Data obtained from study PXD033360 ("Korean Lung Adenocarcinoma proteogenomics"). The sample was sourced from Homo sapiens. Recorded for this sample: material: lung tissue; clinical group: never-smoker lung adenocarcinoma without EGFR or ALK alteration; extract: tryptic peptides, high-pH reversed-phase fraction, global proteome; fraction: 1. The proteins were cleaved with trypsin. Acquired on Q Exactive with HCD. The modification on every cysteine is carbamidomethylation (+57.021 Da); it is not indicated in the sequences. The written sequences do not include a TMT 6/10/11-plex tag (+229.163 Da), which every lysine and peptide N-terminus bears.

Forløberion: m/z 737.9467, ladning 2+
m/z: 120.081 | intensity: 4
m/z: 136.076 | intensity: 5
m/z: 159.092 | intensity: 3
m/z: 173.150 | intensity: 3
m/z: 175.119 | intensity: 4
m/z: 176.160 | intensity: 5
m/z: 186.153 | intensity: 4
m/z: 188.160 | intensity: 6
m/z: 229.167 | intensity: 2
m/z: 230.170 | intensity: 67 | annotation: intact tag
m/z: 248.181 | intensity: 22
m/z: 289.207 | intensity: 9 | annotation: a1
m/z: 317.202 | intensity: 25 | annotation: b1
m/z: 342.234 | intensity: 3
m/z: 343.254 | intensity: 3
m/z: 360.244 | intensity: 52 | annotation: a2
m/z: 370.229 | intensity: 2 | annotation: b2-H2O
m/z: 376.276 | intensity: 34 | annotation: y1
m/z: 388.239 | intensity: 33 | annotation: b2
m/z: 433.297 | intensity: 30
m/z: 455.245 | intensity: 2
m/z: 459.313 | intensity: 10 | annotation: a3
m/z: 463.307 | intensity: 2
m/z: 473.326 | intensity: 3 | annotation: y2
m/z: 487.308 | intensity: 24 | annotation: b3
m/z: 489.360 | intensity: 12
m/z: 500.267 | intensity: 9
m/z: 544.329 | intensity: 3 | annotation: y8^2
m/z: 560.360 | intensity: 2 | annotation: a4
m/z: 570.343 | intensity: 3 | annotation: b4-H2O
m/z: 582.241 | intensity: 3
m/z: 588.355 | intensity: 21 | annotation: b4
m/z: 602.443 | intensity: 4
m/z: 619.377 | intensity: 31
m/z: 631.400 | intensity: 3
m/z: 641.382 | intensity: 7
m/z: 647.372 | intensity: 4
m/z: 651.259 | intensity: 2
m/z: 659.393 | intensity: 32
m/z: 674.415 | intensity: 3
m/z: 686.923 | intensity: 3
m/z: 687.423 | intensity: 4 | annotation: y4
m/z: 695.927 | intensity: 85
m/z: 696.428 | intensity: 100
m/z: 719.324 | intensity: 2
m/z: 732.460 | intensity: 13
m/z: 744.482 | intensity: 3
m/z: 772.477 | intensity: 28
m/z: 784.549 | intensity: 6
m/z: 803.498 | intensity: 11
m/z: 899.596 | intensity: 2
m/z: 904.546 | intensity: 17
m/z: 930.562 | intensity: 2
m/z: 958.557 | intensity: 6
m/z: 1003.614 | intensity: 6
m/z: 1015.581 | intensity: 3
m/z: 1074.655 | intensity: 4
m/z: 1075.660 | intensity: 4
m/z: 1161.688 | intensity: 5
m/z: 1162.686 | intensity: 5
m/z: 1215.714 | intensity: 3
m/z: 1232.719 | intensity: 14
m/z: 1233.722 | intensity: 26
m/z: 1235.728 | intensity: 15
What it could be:
#1 SAVTTVVN(deam)PK (90%)
PTMs: deamidation on N8; Formula: C60[13C]8H117N13[15N]2O20; Mass error: -1.4 ppm; Share of listed intensity explained: 34%; Backbone bonds with an ion: 7 of 9; Observed mass: 1473.879 Da